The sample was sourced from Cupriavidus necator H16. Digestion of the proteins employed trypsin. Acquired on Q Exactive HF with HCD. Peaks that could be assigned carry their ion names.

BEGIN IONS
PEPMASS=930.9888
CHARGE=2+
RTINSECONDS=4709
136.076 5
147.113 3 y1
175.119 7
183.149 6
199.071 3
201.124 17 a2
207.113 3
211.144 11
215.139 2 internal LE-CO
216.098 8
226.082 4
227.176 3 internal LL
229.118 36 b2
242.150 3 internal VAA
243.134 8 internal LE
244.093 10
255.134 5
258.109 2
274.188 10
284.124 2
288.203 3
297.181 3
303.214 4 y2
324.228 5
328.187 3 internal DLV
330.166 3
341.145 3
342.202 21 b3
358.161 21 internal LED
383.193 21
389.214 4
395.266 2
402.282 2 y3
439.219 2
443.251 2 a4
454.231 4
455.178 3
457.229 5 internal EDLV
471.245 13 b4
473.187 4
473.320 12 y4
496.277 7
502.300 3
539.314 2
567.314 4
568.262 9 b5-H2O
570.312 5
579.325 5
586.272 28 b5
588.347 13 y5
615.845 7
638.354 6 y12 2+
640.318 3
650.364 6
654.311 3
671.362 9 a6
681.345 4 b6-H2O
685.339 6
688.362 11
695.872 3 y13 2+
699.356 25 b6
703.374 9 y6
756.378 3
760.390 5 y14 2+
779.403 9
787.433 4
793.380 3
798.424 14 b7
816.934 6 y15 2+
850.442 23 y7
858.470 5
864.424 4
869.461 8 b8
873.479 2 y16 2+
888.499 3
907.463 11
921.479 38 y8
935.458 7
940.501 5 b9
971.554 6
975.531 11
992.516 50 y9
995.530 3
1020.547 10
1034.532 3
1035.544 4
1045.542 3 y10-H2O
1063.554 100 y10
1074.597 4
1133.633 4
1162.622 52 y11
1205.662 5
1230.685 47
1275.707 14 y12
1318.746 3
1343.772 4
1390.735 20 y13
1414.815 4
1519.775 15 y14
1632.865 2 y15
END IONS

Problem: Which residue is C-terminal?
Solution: Lysine (K).

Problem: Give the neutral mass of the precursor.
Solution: Computed: 1859.963 Da. Method: (m/z − 1.00728) × 2.

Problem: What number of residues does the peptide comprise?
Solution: 17 residues long.

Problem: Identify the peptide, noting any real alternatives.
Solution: {"DLLEDLVAAAFN(deam)DAVRK": "near certain, 99%"}

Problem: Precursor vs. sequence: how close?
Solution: Against the calculated m/z of 930.9887, the error is +0.1 ppm.

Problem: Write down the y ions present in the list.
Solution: y1, y2, y3, y4, y5, y6, y7, y8, y9, y10, y11, y12, y13, y14, y15 and y16.

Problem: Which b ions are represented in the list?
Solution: b2, b3, b4, b5, b6, b7, b8 and b9.